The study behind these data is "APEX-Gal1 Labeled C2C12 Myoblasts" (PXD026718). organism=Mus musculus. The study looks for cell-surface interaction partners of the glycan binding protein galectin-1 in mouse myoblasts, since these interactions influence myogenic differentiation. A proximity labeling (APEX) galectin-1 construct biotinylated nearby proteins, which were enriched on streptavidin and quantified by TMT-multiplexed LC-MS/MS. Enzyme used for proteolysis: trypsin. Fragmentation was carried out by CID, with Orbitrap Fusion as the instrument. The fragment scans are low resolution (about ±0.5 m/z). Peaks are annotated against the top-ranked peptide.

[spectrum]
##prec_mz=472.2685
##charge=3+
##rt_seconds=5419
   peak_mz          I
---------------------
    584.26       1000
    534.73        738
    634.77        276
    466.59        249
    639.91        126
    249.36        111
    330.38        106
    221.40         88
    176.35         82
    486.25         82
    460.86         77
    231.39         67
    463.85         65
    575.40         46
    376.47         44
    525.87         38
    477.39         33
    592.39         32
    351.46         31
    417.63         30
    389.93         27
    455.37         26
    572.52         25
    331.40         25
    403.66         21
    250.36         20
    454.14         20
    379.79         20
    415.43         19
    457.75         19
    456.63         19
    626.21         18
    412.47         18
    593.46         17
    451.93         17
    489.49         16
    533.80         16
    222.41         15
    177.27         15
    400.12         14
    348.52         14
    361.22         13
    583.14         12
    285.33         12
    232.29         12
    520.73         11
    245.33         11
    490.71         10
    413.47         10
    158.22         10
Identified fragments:
y1	376.47
y2	477.39
y3	592.39
y6²⁺	486.25
y7²⁺	534.73
y8²⁺	584.26
y9²⁺	634.77
b2	249.36
b3-H2O	330.38
b8-H2O²⁺	460.86
a2	221.40
prec-H2O³⁺	466.59
Best match: FTVPHLQDTK(tmt) [confident]
Modified residues: a TMT 6/10/11-plex tag on K10
Molecular formula: C62[13C]4H104N15[15N]O18
Calculated mass: 1413.7819 Da
Intensity explained: 74%
Bond coverage: 7 of 9
Source protein: Integrin alpha-5 (Itga5, P11688)
Residues: 752-761
Protein's organism: Mus musculus